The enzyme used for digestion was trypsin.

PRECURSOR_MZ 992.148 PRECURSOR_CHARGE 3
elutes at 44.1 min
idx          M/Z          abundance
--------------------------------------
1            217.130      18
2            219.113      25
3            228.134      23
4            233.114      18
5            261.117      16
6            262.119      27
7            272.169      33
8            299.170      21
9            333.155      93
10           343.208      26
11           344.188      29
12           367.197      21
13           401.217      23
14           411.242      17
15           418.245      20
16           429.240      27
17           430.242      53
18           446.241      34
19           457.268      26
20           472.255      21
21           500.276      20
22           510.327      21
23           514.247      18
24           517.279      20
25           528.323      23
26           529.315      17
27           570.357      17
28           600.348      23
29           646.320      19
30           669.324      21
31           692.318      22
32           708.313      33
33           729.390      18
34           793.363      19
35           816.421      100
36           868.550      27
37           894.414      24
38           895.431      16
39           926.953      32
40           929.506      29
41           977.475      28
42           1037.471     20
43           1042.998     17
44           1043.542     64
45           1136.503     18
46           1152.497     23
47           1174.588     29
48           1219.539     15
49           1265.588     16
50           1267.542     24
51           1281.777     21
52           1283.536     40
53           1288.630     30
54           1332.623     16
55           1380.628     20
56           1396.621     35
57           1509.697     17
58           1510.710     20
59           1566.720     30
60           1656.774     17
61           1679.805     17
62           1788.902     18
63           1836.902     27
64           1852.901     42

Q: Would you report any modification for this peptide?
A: Yes. Modification list: oxidation on M23.

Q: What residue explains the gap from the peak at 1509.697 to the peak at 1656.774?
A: Gap of 147.077 observed, consistent with residue mass 147.068 for phenylalanine (F).

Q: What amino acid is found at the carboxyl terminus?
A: Lysine, written K.

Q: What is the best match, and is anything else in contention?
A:
1. AFNLAEMLMTPVFLLMDETVGHM(+15.99)YGK (high)

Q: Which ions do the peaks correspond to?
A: {"219.113": "b2", "299.170": "internal-NLA", "333.155": "b3", "367.197": "y3", "418.245": "a4", "446.241": "b4", "517.279": "b5", "646.320": "b6", "708.313": "y6", "926.953": "y16^2", "977.475": "y17^2", "1037.471": "y9", "1042.998": "y18^2", "1152.497": "y10", "1219.539": "y11-CH4SO", "1283.536": "y11", "1332.623": "y12-CH4SO", "1396.621": "y12", "1509.697": "y13", "1510.710": "y13 13C", "1656.774": "y14", "1788.902": "y16-CH4SO", "1852.901": "y16"}

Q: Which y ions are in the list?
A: y3, y6, y9, y10, y11, y12, y13, y14, y16, y17 and y18.

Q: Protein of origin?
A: 2-oxoglutarate synthase subunit alpha (BIZ48_02815, A0A0K9MSJ2, Helicobacter pylori), residues 153 to 178; the same sequence is also encoded elsewhere (other genes: 35).